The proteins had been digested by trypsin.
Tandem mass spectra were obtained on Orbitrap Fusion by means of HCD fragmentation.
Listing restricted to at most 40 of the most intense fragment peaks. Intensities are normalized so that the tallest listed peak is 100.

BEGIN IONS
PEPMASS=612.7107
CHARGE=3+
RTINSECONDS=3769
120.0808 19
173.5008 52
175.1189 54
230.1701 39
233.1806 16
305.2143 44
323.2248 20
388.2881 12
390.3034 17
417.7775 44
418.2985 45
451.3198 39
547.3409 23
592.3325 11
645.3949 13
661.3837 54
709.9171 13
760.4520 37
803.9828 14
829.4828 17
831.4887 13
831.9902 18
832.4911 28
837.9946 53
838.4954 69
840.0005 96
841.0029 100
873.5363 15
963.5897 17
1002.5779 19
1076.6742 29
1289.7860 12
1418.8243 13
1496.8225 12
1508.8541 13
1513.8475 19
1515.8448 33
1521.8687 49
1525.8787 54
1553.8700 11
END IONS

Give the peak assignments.
  451.3198 y1 +K(tmtpro)
  417.7775 y4++ +LNR
  963.5897 y5 +E
  1076.6742 y6 +L
  1418.8243 y9 +NVE
  709.9171 y9++
  418.2985 b1 +(tmtpro)-L
  760.4520 b4 +NVE
  873.5363 b5 +L
  1002.5779 b6 +E
  390.3034 a1
  305.2143 whole tag

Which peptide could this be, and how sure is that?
{"(tmtpro)-LNVELELNRK(tmtpro)": "95%", "(tmtpro)-LNEVLELNRK(tmtpro)": "5%"}
These differ by one swap of neighbours.

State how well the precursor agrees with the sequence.
Error -1.3 ppm vs. calculated m/z 612.7115.

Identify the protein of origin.
Coiled-coil domain containing 73 (Ccdc73, F1M0U1), residues 282 to 291; the same sequence is also encoded elsewhere (other genes: 1).

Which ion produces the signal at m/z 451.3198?
The peak at m/z 451.3198 is assigned to y1, which represents the last residue (K), charge 1+.

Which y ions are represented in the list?
y1, y4, y5, y6 and y9.